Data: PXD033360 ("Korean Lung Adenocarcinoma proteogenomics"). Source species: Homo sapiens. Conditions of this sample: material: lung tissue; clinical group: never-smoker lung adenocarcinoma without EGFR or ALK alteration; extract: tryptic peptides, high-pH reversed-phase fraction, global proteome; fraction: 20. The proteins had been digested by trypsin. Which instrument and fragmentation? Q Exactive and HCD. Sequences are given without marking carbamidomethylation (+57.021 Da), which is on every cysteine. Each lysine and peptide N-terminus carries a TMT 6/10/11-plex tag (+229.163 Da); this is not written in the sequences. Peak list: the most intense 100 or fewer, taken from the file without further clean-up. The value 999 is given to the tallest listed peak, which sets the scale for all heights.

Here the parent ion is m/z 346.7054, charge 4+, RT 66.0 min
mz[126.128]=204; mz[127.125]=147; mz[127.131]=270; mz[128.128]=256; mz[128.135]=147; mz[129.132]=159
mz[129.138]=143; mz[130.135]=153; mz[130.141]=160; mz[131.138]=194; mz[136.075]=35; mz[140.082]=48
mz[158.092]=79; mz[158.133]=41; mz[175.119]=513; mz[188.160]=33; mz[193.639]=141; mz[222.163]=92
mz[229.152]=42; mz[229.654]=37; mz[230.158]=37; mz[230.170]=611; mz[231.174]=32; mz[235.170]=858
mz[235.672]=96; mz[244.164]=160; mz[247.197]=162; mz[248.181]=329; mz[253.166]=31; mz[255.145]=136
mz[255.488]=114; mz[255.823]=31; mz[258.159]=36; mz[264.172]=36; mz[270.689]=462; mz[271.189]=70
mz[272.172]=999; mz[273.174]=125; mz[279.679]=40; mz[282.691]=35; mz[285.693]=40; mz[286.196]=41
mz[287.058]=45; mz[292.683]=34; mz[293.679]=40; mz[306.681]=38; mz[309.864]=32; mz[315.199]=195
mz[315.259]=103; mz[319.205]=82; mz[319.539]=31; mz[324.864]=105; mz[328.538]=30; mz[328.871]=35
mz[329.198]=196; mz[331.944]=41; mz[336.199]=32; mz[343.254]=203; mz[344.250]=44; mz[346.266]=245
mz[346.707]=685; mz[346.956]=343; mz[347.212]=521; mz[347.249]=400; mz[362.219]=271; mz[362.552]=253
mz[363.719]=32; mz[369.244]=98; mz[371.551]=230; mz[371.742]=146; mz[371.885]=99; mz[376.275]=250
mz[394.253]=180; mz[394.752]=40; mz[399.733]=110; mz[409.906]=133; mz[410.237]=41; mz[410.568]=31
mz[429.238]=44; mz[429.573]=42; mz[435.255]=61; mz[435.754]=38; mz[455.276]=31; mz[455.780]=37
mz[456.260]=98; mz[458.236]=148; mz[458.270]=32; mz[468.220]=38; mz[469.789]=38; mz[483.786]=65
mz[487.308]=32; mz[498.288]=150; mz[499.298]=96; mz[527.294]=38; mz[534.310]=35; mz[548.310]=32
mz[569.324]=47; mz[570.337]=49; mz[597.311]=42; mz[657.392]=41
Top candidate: REAALRGEPR (confidence 0.99)
Formula: C55[13C]4H103N20[15N]O17; Calculated monoisotopic mass: 1382.7945 Da; Intensity explained: 50%; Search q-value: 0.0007; Organism: Homo sapiens
Fragment ions: y2 272.172, p++++ 346.707, cleaved tag 230.170, y1 175.119, p++++ M+1 346.956, reporter 127.131, reporter 128.128, b8+++ 371.551, reporter 126.128, b4++ 329.198, reporter 131.138, reporter 130.141, reporter 129.132, reporter 130.135, b2-NH3 498.288, y4 458.236, reporter 127.125, reporter 128.135, reporter 129.138, b1++ 193.639, y2-NH3 255.145, y2 M+1 273.174, y7++ 399.733, b8+++ M+1 371.885, int LRGE 456.260, y1-NH3 158.092, b7-NH3++ 483.786, y8++ 435.255, b3-NH3 569.324, y5-NH3 597.311, b4 657.392, b3++ 293.679, y8++ M+1 435.754, b6-NH3++ M+1 455.780, b2++ 258.159, b7+++ M+1 328.871, b8-NH3++ 548.310, cleaved tag M+1 231.174, b6-NH3++ 455.276, b7+++ 328.538